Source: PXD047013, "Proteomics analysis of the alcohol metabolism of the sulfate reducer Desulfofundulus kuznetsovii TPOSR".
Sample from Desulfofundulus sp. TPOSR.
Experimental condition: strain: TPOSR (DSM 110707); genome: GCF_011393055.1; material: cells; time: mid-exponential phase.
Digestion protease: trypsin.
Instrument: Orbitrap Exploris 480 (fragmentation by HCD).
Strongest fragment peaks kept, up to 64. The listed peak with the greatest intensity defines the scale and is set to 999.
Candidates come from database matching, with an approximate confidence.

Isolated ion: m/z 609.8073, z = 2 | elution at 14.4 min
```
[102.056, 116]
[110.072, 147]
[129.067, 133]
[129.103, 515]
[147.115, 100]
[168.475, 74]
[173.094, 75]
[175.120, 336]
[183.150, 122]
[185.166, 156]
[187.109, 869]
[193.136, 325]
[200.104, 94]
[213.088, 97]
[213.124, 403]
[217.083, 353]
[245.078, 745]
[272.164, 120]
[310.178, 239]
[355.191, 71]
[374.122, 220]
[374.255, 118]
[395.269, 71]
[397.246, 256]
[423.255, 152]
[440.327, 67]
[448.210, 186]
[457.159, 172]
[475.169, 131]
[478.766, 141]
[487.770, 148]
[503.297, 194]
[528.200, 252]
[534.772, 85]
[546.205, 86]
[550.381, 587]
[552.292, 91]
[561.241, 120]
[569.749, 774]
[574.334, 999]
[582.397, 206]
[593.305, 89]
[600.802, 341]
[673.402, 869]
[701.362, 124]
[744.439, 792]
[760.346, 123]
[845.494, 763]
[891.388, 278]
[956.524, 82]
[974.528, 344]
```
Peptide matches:
* DEETAVAEAKR | 99%
Chemical formula: C49H83N15O21; Monoisotopic mass: 1217.5888 Da; Precursor error: +9.2 ppm; Matched intensity: 54%; Backbone bonds with an ion: 9 of 10; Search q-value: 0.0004; Peptide ends: one end was not made by the enzyme; Stretches of unproven order: A9-K10
Peak assignments:
```
[102.056, 116] [immonium E]
[110.072, 147] [none]
[129.067, 133] [none]
[129.103, 515] [none]
[147.115, 100] [none]
[168.475, 74] [none]
[173.094, 75] [internal-TA]
[175.120, 336] [y1]
[183.150, 122] [none]
[185.166, 156] [none]
[187.109, 869] [none]
[193.136, 325] [none]
[200.104, 94] [none]
[213.088, 97] [none]
[213.124, 403] [none]
[217.083, 353] [a2]
[245.078, 745] [b2]
[272.164, 120] [internal-TAV]
[310.178, 239] [none]
[355.191, 71] [none]
[374.122, 220] [b3]
[374.255, 118] [y3]
[395.269, 71] [none]
[397.246, 256] [none]
[423.255, 152] [none]
[440.327, 67] [none]
[448.210, 186] [none]
[457.159, 172] [b4-H2O]
[475.169, 131] [b4]
[478.766, 141] [y9-H2O(2+)]
[487.770, 148] [y9(2+)]
[503.297, 194] [y4]
[528.200, 252] [b5-H2O]
[534.772, 85] [none]
[546.205, 86] [b5]
[550.381, 587] [none]
[552.292, 91] [y10(2+)]
[561.241, 120] [none]
[569.749, 774] [none]
[574.334, 999] [y5]
[582.397, 206] [none]
[593.305, 89] [none]
[600.802, 341] [precursor-H2O(2+)]
[673.402, 869] [y6]
[701.362, 124] [none]
[744.439, 792] [y7]
[760.346, 123] [none]
[845.494, 763] [y8]
[891.388, 278] [none]
[956.524, 82] [y9-H2O]
[974.528, 344] [y9]
```